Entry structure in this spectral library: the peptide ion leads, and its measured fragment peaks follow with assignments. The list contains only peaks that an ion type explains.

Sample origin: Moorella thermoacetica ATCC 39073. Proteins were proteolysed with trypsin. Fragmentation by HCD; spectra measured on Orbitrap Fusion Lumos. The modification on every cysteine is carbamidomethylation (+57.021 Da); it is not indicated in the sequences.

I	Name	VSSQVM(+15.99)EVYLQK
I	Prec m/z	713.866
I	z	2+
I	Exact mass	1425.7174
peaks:
129.102  999 = y1-H2O
130.086  493 = y1-NH3
136.076  659 = imm Y
147.113  913 = y1
159.113  619 = a2
169.097  403 = b2-H2O
187.108  611 = b2
198.088  322 = int(SQ-H2O)
216.098  642 = int(SQ)
228.135  309 = int(QV)
256.131  327 = b3-H2O
258.146  560 = y2-NH3
275.171  469 = y2
277.086  375 = int(M(+15.99)E)
376.155  654 = int(VM(+15.99)E)
388.256  729 = y3
402.202  328 = b4
551.321  967 = y4
568.794  344 = y9-NH3²⁺
779.430  549 = y6
862.472  593 = y7-CH4SO
876.423  320 = b8
926.458  927 = y7
961.542  484 = y8-CH4SO
Match probability: 99%

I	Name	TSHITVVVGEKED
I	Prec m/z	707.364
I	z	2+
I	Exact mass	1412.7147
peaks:
110.072  429 = imm H
201.123  72 = int(TV)
223.156  259 = int(HI-CO)
225.098  114 = int(SH)
240.134  280 = int(EK-H2O)
245.077  142 = y2-H2O
251.150  231 = int(HI)
258.145  81 = int(EK)
297.156  75 = int(GEK-H2O)
300.192  146 = int(TVV)
308.136  415 = b3-H2O
315.166  93 = int(GEK)
326.146  999 = b3
391.182  389 = y3
411.234  90 = a4
439.230  298 = b4
444.210  125 = int(GEKE)
522.265  189 = b5-H2O
540.279  216 = b5
577.246  321 = y5
613.324  79 = y11²⁺
621.335  297 = b6-H2O
639.346  255 = b6
676.316  196 = y6
720.407  78 = b7-H2O
738.416  223 = b7
775.382  162 = y7
874.452  87 = y8
975.499  341 = y9
1088.582  153 = y10
Match probability: 99%